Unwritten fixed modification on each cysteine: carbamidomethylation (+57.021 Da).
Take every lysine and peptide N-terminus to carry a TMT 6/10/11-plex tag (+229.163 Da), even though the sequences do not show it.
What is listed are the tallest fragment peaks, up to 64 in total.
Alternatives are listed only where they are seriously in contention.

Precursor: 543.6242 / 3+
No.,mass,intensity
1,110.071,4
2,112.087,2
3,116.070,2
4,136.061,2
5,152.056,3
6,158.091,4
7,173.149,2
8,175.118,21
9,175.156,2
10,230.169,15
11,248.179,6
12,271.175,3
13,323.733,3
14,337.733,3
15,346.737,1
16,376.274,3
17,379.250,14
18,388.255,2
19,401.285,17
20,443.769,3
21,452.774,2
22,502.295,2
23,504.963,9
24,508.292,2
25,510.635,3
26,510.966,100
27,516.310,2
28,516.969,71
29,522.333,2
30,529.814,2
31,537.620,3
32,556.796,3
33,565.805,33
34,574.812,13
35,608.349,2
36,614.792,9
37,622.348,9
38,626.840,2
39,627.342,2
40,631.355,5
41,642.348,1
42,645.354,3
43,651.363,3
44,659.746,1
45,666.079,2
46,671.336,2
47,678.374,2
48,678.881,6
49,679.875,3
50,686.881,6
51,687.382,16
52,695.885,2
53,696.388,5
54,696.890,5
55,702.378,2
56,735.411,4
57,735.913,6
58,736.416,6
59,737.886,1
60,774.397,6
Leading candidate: SKT[Phospho]EEDILR
Est. probability: 75%
Lower-ranked matches: S[Phospho]KTEEDILR (prob. 25%)
Neutral mass: 1627.851 Da
Annotated peaks for the leading candidate: 175.12 y1, 401.29 y3, 516.31 y4, 645.35 y5, 774.40 y6, 337.73 b2++, 614.79 b6++, 671.34 b7++, 158.09 y1-NH3, 271.18 y2-NH3, 627.34 y5-H2O, 379.25 b3-H3PO4++, 443.77 b4-H3PO4++, 508.29 b5-H3PO4++, 565.81 b6-H3PO4++, 622.35 b7-H3PO4++, 510.97 precursor-H3PO4+++, 537.62 precursor-H2O+++, 112.09 imm. R-NH3, 230.17 whole tag

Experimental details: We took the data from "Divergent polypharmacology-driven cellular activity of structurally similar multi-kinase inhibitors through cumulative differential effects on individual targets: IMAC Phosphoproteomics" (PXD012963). This one is from Homo sapiens. Sample details: strain: NCI-H1155; material: cells; health: lung cancer cell line; dose: 1 µM; time: 3 h; extract: IMAC phosphopeptide enrichment; tmt channels: DMSO vehicle, foretinib, cabozantinib (duplicates each). Spectrometer: Q Exactive.